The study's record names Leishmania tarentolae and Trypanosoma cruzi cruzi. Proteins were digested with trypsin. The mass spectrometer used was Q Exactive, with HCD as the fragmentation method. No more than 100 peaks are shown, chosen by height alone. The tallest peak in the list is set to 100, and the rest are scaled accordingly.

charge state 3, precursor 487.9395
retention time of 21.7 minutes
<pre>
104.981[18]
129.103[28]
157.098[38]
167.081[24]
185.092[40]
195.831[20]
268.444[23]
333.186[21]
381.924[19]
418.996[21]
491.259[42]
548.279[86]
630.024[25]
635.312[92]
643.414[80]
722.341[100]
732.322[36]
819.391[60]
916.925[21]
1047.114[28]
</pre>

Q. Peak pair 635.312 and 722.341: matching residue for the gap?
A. The step is 87.029; serine (S) has residue mass 87.032 and matches it.

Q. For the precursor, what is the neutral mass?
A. Neutral mass: 1460.797 Da; formula: (m/z − 1.00728) × 3.

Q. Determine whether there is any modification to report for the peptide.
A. The answer is no.

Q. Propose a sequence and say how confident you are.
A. KKTTALPSSGSAASR
ID confidence: 99%
Other contenders: -

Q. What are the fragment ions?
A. 722.341 -> y8, 635.312 -> y7, 548.279 -> y6, 643.414 -> b6, 819.391 -> y9, 491.259 -> y5, 185.092 -> internal PS, 157.098 -> internal PS-28, 129.103 -> b2^2+, 167.081 -> internal PS-18, 333.186 -> y3

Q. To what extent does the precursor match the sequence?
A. The computed m/z is 487.9388; the error is therefore +1.3 ppm.

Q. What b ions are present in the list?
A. b2 and b6.